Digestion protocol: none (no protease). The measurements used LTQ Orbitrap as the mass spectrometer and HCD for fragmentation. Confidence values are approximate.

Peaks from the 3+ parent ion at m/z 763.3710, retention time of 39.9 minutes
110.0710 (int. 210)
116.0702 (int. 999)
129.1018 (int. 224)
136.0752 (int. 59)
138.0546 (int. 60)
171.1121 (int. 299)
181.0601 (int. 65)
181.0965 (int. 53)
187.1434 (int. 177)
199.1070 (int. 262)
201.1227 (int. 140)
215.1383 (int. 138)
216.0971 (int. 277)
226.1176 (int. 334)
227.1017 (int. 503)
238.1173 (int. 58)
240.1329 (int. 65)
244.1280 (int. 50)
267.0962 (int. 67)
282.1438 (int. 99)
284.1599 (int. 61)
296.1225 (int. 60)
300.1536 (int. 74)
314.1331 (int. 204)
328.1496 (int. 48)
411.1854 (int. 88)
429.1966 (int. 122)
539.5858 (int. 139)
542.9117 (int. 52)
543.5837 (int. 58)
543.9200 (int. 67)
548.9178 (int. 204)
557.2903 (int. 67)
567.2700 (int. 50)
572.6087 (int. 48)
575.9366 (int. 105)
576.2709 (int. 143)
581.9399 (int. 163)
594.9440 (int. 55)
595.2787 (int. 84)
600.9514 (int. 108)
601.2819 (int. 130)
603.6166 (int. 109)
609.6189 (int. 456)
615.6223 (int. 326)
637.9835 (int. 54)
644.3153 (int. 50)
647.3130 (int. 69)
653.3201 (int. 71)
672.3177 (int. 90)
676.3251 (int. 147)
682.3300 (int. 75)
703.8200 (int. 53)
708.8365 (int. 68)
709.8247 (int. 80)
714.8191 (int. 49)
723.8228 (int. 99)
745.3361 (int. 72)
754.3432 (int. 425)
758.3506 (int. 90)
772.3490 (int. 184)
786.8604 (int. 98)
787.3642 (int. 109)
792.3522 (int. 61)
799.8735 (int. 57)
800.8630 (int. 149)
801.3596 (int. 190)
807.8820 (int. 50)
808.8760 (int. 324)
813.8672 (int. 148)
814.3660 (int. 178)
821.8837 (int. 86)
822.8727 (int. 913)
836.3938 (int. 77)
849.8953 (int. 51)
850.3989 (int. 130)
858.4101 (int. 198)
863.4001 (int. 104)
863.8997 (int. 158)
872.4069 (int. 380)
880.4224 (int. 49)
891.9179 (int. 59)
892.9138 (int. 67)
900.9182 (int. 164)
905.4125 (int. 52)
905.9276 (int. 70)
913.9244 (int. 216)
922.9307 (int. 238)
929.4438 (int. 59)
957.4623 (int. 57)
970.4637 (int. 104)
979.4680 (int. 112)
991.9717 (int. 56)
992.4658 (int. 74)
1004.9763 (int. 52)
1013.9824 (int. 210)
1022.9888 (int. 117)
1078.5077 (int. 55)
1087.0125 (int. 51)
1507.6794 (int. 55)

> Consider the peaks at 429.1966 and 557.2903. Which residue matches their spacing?
Here the gap is 128.0937, a match for lysine (K) with its residue mass of 128.0950.

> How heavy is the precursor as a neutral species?
It comes to 2287.091 Da, via (m/z − 1.00728) × 3.

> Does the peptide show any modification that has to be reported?
No, none.

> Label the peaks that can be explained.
{"H immonium": 110.0710, "y1+": 116.0702, "Y immonium": 136.0752, "a2+": 171.1121, "b2-H2O+": 181.0965, "TL-CO internal": 187.1434, "b2+": 199.1070, "VT internal": 201.1227, "TL internal": 215.1383, "SQ internal": 216.0971, "y2-H2O+": 226.1176, "y2-NH3+": 227.1017, "y2+": 244.1280, "b3-H2O+": 282.1438, "b3+": 300.1536, "y3-NH3+": 314.1331, "b6-NH3++": 328.1496, "b4-H2O+": 411.1854, "b4+": 429.1966, "b5+": 557.2903, "b6+": 672.3177, "b13-H2O++": 745.3361, "b13++": 754.3432, "b7+": 801.3596, "b14-H2O++": 813.8672, "b14-NH3++": 814.3660, "b14++": 822.8727, "b15-H2O++": 863.4001, "b15-NH3++": 863.8997, "b15++": 872.4069, "b16-H2O++": 913.9244, "b16++": 922.9307, "b17-H2O++": 970.4637, "b17++": 979.4680, "b18-H2O++": 1013.9824, "b18++": 1022.9888, "b19-NH3++": 1078.5077, "b19++": 1087.0125, "b13+": 1507.6794}

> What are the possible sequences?
1) TPTEKDEYACRVNHVTLSQP (99%)

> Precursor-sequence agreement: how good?
Error in ppm: +0.4 (calculated m/z 763.3707).

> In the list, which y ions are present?
y1 and y2.

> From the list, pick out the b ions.
b2, b3, b4, b5, b6, b7, b13, b14, b15, b16, b17, b18 and b19.